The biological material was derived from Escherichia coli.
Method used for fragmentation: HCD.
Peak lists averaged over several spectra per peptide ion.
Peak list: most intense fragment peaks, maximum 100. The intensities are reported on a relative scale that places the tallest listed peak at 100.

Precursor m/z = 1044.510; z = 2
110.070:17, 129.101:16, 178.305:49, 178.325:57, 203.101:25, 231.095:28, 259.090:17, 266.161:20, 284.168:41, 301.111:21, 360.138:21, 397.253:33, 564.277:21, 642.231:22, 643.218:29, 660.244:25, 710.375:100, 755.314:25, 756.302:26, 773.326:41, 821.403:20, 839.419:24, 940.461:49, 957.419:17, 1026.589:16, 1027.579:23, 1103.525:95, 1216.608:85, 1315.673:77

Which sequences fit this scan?
TEEEGNIVIYTEPTDLHK (very high)

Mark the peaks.
* 284.168 = y2
* 397.253 = y3
* 710.375 = y6
* 839.419 = y7
* 940.461 = y8
* 1103.525 = y9
* 1216.608 = y10
* 1315.673 = y11
* 231.095 = b2
* 360.138 = b3
* 660.244 = b6
* 773.326 = b7
* 129.101 = y1-H2O
* 266.161 = y2-H2O
* 821.403 = y7-H2O
* 642.231 = b6-H2O
* 643.218 = b6-NH3
* 755.314 = b7-H2O
* 756.302 = b7-NH3
* 203.101 = a2
* 259.090 = EE internal
* 301.111 = EGN internal
* 564.277 = PTDLH internal
* 110.070 = immonium H

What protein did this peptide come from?
Probable transcriptional regulatory protein YeeN (yeeN, P0A8A2), residues 162 to 179.